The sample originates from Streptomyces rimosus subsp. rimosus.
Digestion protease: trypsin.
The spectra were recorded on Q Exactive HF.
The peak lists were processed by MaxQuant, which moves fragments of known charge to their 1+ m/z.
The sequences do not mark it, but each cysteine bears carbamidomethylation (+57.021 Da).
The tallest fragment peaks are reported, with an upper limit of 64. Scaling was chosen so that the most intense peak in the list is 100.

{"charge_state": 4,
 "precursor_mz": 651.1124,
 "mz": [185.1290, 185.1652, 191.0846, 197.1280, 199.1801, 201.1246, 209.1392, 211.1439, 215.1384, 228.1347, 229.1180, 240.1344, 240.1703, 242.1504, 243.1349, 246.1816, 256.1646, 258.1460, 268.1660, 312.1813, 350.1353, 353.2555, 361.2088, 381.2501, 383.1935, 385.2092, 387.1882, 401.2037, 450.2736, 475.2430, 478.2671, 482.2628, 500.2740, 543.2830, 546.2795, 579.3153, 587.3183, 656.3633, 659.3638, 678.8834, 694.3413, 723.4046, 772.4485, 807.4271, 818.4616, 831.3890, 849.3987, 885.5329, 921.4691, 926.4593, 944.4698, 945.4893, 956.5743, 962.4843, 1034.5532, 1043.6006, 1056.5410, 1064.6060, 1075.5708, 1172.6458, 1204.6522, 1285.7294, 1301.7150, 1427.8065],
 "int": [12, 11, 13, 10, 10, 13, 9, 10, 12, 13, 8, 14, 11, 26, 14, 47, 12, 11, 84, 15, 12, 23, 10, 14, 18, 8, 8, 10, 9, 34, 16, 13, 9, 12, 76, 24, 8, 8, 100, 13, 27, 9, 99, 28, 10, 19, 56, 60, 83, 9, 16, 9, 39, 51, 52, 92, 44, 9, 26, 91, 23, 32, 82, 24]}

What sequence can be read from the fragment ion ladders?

With a charge of 4+, the precursor at m/z 651.1124 amounts to 2600.420 Da as a neutral molecule.

We read the y series from the C-terminus, starting from water plus a proton (19.018):
y2 312.1813: +293.1635 = a gap (could be H + R, in either order)
y3 475.2430: +163.0617 = Y
y4 546.2795: +71.0365 = A
y5 659.3638: +113.0843 = L/I
y6 772.4485: +113.0847 = L/I
y7 885.5329: +113.0844 = L/I
y8 956.5743: +71.0414 = A
y9 1043.6006: +87.0263 = S
y10 1172.6458: +129.0452 = E
y11 1285.7294: +113.0836 = L/I
y13 1427.8065: +142.0771 = tentatively A + A
End of the y ladder to MH+: 1173.62 = residues left unassigned

b series read N-terminus first; origin at a proton (1.007):
b2 258.1460: +257.1387 = a gap (could be E + K, or R + T, in either order)
b3 387.1882: +129.0422 = E
b4 500.2740: +113.0858 = L/I
b 849.3987: +349.1247 = a gap (could be W + Y, in either order)
b 962.4843: +113.0856 = L/I
b 1075.5708: +113.0865 = L/I

From b 1075.5708, y 1427.8065 and the neutral mass: 99.06 = V

Combined: (257.1387 Da)EL(349.1247 Da)LLV(142.0771 Da)LESALLLAY(293.1635 Da). These steps give only the mass of each gap. L = Leu or Ile.

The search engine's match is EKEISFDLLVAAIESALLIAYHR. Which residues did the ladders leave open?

257.1387 = EK (calculated 257.138)
349.1247 = SFD (calculated 349.127)
142.0771 = AA (calculated 142.074)
293.1635 = HR (calculated 293.160)
Total: 2600.421 Da calculated, 2600.420 Da from the precursor.

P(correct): 0.99
Peak labels:
- y2, 312.1813
- y3, 475.2430
- y4, 546.2795
- y5, 659.3638
- y6, 772.4485
- y7, 885.5329
- y8, 956.5743
- y9, 1043.6006
- y10, 1172.6458
- y11, 1285.7294
- y12(2+), 678.8834
- y13, 1427.8065
- b2, 258.1460
- b3, 387.1882
- b4, 500.2740
- b7, 849.3987
- b8, 962.4843
- b9, 1075.5708
- b2-18, 240.1344
- b4-18, 482.2628
- b7-18, 831.3890
- b8-18, 944.4698
- b10-17(2+), 579.3153
- internal-AI, 185.1290
- internal-IS, 201.1246
- internal-EI-28, 215.1384
- internal-DL, 229.1180
- internal-VAA, 242.1504
- internal-EI, 243.1349
- internal-AAI, 256.1646
- internal-SFD, 350.1353
- internal-AAIE, 385.2092
- internal-AIES, 401.2037